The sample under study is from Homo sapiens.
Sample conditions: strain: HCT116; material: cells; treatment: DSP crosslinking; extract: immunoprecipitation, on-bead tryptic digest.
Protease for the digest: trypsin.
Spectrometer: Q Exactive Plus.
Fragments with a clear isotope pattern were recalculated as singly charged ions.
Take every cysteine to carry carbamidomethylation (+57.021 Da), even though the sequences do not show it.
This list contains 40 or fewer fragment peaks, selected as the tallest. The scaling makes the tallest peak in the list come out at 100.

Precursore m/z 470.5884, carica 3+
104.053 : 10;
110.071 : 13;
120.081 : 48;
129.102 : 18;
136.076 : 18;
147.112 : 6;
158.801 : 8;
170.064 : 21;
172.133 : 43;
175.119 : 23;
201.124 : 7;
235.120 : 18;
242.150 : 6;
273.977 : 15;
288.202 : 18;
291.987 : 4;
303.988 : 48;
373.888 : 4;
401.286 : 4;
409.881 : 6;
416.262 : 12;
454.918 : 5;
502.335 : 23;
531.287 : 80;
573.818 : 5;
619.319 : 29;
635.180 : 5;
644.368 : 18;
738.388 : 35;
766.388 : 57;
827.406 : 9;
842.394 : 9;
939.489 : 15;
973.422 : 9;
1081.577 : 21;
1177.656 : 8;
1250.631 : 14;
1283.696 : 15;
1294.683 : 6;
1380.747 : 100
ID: YRELGFLDQLR
Conf.: very high
PTMs: none; Formula: C64H100N18O18; Precursor error: -2.1 ppm; Explained intensity: 42%; Backbone bonds with an ion: 6 of 10; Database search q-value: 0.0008; Protein match: EGF domain-specific O-linked N-acetylglucosamine transferase (EOGT, Q5NDL2); Protein positions: 404-414
Fragment assignments: {"imm F": 120.081, "imm Y": 136.076, "y1": 175.119, "y2": 288.202, "y3": 416.262, "y4": 531.287, "b5": 619.319, "y5": 644.368, "a6": 738.388, "b6": 766.388}